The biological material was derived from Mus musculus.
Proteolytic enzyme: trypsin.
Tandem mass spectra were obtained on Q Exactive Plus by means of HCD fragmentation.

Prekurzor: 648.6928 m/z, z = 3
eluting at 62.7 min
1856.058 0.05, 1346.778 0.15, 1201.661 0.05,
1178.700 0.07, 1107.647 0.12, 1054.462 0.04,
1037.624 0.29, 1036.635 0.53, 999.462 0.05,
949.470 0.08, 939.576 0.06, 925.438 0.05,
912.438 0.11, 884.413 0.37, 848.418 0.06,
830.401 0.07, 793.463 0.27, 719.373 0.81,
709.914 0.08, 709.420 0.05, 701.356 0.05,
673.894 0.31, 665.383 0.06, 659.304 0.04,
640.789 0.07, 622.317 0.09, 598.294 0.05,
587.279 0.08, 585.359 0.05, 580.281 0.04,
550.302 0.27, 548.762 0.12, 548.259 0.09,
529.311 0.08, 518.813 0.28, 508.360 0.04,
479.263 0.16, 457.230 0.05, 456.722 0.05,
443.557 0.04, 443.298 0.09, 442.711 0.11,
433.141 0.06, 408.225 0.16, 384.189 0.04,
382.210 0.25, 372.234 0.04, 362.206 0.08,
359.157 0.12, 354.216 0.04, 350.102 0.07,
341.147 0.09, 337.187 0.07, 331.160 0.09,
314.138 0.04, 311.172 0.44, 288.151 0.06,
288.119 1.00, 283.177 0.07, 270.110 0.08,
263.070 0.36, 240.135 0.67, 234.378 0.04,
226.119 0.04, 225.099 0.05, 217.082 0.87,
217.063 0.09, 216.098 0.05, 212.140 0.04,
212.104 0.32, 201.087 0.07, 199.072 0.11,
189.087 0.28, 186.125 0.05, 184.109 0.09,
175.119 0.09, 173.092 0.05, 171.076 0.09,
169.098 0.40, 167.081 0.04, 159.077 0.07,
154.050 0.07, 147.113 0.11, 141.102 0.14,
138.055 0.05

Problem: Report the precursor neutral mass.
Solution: The calculation (m/z − 1.00728) × 3 returns 1943.057 Da.

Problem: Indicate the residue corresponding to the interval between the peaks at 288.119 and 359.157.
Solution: The interval measures 71.038 and matches alanine (A), residue mass 71.037.

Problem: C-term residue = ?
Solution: Lysine (K)

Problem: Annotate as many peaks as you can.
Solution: 147.113 y1, 189.087 a2, 199.072 b2-H2O, 217.082 b2, 240.135 int(AAP), 270.110 b3-H2O, 288.119 b3, 311.172 int(AAPA), 331.160 a4, 337.187 int(PAAP), 341.147 b4-H2O, 359.157 b4, 408.225 int(PAAPA), 443.298 y4, 479.263 int(PAAPAA), 518.813 y10++, 580.281 b7-H2O, 598.294 b7, 665.383 y14-NH3++, 673.894 y14++, 709.420 y15++, 793.463 y17++, 939.576 y9, 1036.635 y10, 1107.647 y11, 1178.700 y12, 1346.778 y14

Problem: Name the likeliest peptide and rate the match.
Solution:
1) SEAAPAAPAAAPPAEKAPAKK: 99%

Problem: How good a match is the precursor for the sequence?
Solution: The error is +4.6 ppm, given a calculated m/z of 648.6898.